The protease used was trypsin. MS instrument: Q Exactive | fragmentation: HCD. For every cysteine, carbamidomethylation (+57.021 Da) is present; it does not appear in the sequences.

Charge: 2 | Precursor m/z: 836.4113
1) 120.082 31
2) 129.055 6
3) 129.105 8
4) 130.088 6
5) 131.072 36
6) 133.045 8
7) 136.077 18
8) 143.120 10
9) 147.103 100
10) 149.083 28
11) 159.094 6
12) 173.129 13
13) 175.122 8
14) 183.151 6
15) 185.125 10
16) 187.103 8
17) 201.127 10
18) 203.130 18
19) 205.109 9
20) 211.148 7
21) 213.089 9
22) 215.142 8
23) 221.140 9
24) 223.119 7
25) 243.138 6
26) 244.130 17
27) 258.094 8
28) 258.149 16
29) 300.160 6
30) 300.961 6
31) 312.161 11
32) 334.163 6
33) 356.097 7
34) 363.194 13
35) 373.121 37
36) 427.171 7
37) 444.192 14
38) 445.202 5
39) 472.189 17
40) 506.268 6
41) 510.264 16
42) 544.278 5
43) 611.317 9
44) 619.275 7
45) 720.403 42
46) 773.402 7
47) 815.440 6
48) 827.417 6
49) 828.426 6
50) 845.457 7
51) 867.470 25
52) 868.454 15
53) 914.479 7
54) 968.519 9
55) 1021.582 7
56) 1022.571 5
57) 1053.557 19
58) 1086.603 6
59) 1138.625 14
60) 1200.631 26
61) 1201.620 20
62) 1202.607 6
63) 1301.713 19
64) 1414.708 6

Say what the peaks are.
720.403 is y(6), 373.121 is b(3), 120.082 is imm(F), 1200.631 is y(9), 867.470 is y(7), 1053.557 is y(8), 472.189 is b(4), 510.264 is y(4), 258.149 is y(2)-H2O, 363.194 is y(3), 312.161 is int. PDV, 133.045 is a(1), 258.094 is b(2), 129.105 is y(1)-H2O, 130.088 is y(1)-NH3, 1414.708 is y(11), 159.094 is imm(W), 827.417 is precursor-H2O^2

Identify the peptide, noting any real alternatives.
CPDVFWFPIFSEK
Confidence in the match: 99%